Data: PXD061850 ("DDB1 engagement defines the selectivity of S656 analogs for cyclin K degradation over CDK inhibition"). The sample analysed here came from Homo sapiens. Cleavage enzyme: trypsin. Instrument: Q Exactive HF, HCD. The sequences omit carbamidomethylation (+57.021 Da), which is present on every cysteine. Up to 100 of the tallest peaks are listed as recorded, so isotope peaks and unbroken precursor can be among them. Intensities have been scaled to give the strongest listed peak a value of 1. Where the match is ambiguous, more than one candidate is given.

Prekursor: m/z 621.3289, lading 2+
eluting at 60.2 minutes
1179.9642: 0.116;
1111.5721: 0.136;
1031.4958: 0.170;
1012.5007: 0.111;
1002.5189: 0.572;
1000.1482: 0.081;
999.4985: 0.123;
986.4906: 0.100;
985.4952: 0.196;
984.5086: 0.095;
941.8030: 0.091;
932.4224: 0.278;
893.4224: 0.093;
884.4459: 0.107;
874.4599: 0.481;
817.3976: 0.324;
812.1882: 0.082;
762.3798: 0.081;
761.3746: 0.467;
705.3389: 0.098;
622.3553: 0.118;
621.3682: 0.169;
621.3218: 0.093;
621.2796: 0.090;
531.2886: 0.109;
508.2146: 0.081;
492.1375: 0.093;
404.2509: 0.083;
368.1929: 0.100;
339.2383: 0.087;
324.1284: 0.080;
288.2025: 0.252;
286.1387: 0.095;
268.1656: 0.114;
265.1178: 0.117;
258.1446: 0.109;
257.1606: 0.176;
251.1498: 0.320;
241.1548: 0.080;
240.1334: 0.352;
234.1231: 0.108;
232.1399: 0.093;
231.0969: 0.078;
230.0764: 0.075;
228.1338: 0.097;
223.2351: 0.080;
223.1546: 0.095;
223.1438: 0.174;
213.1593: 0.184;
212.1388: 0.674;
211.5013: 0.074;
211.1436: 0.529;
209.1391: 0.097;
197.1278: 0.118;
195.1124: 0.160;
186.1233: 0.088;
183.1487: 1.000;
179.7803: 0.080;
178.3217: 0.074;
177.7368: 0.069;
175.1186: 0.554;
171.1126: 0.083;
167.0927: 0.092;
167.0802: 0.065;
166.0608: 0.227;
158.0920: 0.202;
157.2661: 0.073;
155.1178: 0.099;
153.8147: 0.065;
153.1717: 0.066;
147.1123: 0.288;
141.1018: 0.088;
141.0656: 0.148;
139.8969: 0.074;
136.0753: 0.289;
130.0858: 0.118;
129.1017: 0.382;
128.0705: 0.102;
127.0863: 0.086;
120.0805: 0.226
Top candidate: (+26.02)-NVQLTENEIR, 85%; alternatively another sequence or form, 15%
Calculated mass: 1240.6412 Da; Precursor error: +1.7 ppm; Explained intensity: 32%; Backbone bonds with an ion: 7 of 9; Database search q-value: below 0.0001; Species: Homo sapiens; Neutral mass: 1240.643 Da
Ion assignments:
175.12 → y1
288.20 → y2
531.29 → y4
761.37 → y6
874.46 → y7
1002.52 → y8
141.07 → b1
240.13 → b2
368.19 → b3
158.09 → y1-NH3
984.51 → y8-H2O
985.50 → y8-NH3
212.14 → a2
762.38 → y6 13C
986.49 → y8-NH3 13C